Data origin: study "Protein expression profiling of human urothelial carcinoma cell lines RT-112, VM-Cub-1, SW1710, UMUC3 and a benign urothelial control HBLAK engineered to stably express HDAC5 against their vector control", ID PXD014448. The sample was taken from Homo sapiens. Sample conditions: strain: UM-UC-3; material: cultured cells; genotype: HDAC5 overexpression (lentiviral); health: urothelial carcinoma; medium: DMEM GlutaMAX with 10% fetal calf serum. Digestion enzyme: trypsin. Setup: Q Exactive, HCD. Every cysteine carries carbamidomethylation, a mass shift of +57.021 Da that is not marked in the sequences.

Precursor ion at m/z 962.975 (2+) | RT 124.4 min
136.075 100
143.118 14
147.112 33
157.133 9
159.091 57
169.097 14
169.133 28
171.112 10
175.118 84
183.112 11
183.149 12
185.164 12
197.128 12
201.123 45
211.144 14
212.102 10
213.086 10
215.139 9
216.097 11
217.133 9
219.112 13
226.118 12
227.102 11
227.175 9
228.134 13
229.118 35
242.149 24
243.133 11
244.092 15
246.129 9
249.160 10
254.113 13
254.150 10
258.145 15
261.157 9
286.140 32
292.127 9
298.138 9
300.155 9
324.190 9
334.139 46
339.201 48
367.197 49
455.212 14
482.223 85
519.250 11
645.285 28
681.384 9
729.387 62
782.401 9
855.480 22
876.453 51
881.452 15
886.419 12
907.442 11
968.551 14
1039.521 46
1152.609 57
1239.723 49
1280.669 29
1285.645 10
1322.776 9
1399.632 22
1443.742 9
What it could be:
#1 VN[Ammonia-loss]GIDYQLYFPITQDR 70%
Neutral mass: 1923.935 Da
Fragment matches: 175.118 is y(1) +R, 519.250 is y(4) +TQD, 729.387 is y(6) +PI, 876.453 is y(7) +F, 1039.521 is y(8) +Y, 1152.609 is y(9) +L, 1280.669 is y(10) +Q, 1443.742 is y(11) +Y, 254.113 is b(3) +VN[Ammonia-loss]G, 367.197 is b(4) +I, 482.223 is b(5) +D, 645.285 is b(6) +Y, 886.419 is b(8) +QL, 169.097 is a(2), 226.118 is a(3), 339.201 is a(4), 143.118 is int(GI-CO), 171.112 is int(GI), 183.149 is int(PI-CO), 197.128 is int(IT-H2O), 201.123 is int(ID-CO), 211.144 is int(PI), 215.139 is int(IT), 216.097 is int(QD-CO), 229.118 is int(ID), 242.149 is int(QL), 244.092 is int(QD), 286.140 is int(GID), 292.127 is int(YQ), 136.075 is imm Y